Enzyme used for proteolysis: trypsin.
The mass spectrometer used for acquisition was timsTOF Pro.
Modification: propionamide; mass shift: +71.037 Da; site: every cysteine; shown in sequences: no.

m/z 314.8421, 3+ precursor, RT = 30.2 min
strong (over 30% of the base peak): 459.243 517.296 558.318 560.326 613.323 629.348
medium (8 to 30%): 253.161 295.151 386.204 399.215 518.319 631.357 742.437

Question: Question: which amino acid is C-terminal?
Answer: Arginine (R).

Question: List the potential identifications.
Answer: AELAVFHR
How sure: 0.99
Next best: n/a

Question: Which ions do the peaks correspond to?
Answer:
  295.151 y2-NH3
  459.243 y3
  558.318 y4
  613.323 b6-H2O
  629.348 y5
  631.357 b6
  742.437 y6

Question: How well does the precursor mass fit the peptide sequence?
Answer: Calc. m/z 314.8434, error -4.1 ppm.

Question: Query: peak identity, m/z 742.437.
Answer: m/z 742.437 corresponds to y6, i.e. the last 6 residues (LAVFHR), charge 1+.

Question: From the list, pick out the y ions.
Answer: y3, y4, y5 and y6.

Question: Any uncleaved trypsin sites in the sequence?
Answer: It has none.